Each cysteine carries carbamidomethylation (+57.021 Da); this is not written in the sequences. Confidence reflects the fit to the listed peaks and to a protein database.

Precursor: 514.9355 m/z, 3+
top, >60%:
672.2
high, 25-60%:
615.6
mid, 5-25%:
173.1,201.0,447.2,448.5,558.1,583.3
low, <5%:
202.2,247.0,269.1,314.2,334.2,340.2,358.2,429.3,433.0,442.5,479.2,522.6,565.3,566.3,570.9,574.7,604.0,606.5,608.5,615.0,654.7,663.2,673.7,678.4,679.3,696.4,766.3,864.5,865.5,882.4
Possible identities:
#1 SLIDASGNPKFIGSH [highly likely, 90%]
Mods: none | Theoretical neutral mass: 1541.7838 Da | Precursor mass error: +0.6 ppm | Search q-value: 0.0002 | Source protein: Diphosphomevalonate decarboxylase (mvd1, O13963) | Protein positions: 379-393 | Protein's organism: Schizosaccharomyces pombe | Order taken from the database: S1-L2, S6-H15
Fragment ions:
mz,ion
173.1,a2
201.0,b2
448.5,y13+++
522.6,y10++
558.1,y11++
615.6,y12++
672.2,y13++
882.4,y8-NH3

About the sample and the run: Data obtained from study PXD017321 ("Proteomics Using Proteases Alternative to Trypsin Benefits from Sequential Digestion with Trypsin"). Sampled organism(s): Schizosaccharomyces pombe OY26. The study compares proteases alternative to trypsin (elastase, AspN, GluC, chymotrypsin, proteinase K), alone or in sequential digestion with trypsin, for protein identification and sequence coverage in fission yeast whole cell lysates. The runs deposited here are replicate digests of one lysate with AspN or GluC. Digestion protease: Glu-C. Fragmentation by CID; spectra measured on LTQ Orbitrap Elite. MS2 resolution: low (0.5 m/z tolerance).